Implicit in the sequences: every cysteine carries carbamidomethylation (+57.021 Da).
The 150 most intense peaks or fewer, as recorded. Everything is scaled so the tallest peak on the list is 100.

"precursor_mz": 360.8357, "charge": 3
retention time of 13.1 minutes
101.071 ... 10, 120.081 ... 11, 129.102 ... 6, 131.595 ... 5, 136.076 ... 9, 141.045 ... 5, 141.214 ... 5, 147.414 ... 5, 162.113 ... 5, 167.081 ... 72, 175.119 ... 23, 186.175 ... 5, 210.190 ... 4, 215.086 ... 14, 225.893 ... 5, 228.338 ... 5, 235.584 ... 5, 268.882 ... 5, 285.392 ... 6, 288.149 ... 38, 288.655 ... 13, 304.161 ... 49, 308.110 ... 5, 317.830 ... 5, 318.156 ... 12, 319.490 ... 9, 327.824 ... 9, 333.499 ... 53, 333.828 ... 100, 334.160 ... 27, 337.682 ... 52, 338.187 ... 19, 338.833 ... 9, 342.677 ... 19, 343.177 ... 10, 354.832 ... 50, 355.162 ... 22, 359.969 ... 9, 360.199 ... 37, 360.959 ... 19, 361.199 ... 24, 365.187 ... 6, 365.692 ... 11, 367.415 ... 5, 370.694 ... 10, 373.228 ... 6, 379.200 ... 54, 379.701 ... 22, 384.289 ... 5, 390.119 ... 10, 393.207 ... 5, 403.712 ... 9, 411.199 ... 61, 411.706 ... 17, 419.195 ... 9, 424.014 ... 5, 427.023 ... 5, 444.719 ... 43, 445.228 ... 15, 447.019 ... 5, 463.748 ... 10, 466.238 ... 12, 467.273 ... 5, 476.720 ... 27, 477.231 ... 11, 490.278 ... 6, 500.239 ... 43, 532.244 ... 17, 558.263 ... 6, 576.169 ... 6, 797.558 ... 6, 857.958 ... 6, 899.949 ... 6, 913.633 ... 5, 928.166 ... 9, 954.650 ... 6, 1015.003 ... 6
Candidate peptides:
1. QMM(ox)VRDER: very high
Mods: oxidation on M3; Calculated mass: 1079.4852 Da; From protein: Calumenin (CALU, O43852); Protein positions: 151-158
Peak annotations:
a1 101.071
y1 175.119
y4 2+ 288.149
y2 304.161
y5 2+ 337.682
y5 2+ 13C 338.187
parent-H2O 3+ 354.832
y6-CH4SO 2+ 379.200
y6-CH4SO 2+ 13C 379.701
b3-NH3 390.119
y6 2+ 411.199
y7-CH4SO 2+ 444.719
y7 2+ 476.720
y4-NH3 558.263

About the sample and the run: The sample was prepared from Homo sapiens. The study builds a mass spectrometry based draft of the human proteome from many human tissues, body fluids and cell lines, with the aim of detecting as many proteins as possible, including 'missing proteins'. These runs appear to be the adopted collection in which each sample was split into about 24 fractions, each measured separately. Cleaved with trypsin. The experiment used HCD for fragmentation.